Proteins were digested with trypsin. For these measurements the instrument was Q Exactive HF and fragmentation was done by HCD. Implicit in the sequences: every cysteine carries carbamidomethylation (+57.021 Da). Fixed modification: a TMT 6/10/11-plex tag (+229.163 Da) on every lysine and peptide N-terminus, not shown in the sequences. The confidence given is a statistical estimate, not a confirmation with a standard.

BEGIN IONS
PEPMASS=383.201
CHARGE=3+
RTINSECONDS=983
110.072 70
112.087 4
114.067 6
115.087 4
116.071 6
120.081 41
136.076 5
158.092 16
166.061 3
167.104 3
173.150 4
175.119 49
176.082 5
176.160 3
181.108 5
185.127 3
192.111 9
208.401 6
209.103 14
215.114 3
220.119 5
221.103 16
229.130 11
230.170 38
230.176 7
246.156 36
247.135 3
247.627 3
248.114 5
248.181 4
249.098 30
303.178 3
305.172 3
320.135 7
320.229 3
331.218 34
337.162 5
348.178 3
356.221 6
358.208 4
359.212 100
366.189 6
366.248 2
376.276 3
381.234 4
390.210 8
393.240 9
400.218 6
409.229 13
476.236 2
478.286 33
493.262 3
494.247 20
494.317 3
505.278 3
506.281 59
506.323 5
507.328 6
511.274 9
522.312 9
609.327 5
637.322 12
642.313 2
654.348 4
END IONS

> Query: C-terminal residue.
R, arginine.

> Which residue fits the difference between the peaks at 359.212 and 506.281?
Observed difference: 147.069. Matching residue: phenylalanine (F). Residue mass: 147.068.

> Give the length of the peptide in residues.
Peptide length = 7 residues.

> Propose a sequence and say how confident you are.
EFMQHAR
Probability: 99%
Competing matches: none close

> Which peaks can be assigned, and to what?
110.072	imm(H)
112.087	imm(R-NH3)
120.081	imm(F)
158.092	y1-NH3
175.119	y1
181.108	int HA-CO
192.111	y3++
209.103	int HA
229.130	y2-NH3
230.170	cleaved tag
246.156	y2
247.627	y4-NH3++
331.218	a1
337.162	int QHA
359.212	b1
366.189	y3-NH3
478.286	a2
493.262	y4-H2O
494.247	y4-NH3
506.281	b2
511.274	y4
609.327	a3
637.322	b3
642.313	y5

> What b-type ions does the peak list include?
b1, b2 and b3.

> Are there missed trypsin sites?
None present.

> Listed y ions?
y1, y2, y3, y4 and y5.

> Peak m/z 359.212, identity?
You are looking at b1 at m/z 359.212, which corresponds to the first residue (E), charge 1+.